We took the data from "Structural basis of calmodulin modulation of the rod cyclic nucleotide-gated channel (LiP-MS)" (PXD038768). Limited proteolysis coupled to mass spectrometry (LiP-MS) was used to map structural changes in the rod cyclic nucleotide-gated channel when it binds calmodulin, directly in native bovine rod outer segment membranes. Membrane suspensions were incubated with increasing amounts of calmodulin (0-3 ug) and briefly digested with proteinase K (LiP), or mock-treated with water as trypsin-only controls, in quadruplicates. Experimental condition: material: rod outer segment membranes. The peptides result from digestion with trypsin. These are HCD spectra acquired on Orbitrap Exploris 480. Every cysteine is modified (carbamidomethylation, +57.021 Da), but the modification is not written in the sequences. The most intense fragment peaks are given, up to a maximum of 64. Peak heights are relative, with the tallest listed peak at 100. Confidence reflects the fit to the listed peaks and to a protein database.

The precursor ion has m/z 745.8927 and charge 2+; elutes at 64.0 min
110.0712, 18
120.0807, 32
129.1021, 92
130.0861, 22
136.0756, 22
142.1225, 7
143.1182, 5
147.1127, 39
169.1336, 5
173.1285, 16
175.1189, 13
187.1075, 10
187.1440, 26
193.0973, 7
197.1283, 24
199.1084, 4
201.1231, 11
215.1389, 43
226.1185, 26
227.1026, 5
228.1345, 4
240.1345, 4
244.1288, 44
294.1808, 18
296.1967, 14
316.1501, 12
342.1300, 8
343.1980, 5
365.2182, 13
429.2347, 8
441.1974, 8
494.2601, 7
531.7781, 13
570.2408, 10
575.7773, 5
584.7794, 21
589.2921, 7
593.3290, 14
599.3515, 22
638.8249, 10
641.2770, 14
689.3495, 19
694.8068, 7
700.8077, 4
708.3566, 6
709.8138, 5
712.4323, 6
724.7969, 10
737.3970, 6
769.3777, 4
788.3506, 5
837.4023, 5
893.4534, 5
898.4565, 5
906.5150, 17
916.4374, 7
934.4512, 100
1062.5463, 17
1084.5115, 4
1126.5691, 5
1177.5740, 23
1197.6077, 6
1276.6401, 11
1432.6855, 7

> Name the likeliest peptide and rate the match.
ITVDKPEDVEAFK
Reliability: 99%

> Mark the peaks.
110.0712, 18 unassigned
120.0807, 32 imm. F
129.1021, 92 y1-18
130.0861, 22 y1-17
136.0756, 22 unassigned
142.1225, 7 unassigned
143.1182, 5 unassigned
147.1127, 39 y1
169.1336, 5 unassigned
173.1285, 16 internal TV-28
175.1189, 13 unassigned
187.1075, 10 unassigned
187.1440, 26 a2
193.0973, 7 unassigned
197.1283, 24 b2-18
199.1084, 4 internal PE-28
201.1231, 11 internal TV
215.1389, 43 b2
226.1185, 26 unassigned
227.1026, 5 internal PE
228.1345, 4 unassigned
240.1345, 4 unassigned
244.1288, 44 internal DK
294.1808, 18 y2
296.1967, 14 b3-18
316.1501, 12 internal TVD
342.1300, 8 internal PED
343.1980, 5 internal VDK
365.2182, 13 y3
429.2347, 8 b4
441.1974, 8 internal PEDV
494.2601, 7 y4
531.7781, 13 y9^2
570.2408, 10 internal PEDVE
575.7773, 5 unassigned
584.7794, 21 unassigned
589.2921, 7 y10^2
593.3290, 14 y5
599.3515, 22 unassigned
638.8249, 10 y11^2
641.2770, 14 internal PEDVEA
689.3495, 19 y12^2
694.8068, 7 unassigned
700.8077, 4 unassigned
708.3566, 6 y6
709.8138, 5 unassigned
712.4323, 6 unassigned
724.7969, 10 unassigned
737.3970, 6 unassigned
769.3777, 4 unassigned
788.3506, 5 unassigned
837.4023, 5 y7
893.4534, 5 unassigned
898.4565, 5 b8
906.5150, 17 unassigned
916.4374, 7 y8-18
934.4512, 100 y8
1062.5463, 17 y9
1084.5115, 4 unassigned
1126.5691, 5 b10
1177.5740, 23 y10
1197.6077, 6 b11
1276.6401, 11 y11
1432.6855, 7 unassigned

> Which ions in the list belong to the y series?
y1, y2, y3, y4, y5, y6, y7, y8, y9, y10, y11 and y12.

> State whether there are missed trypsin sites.
Zero.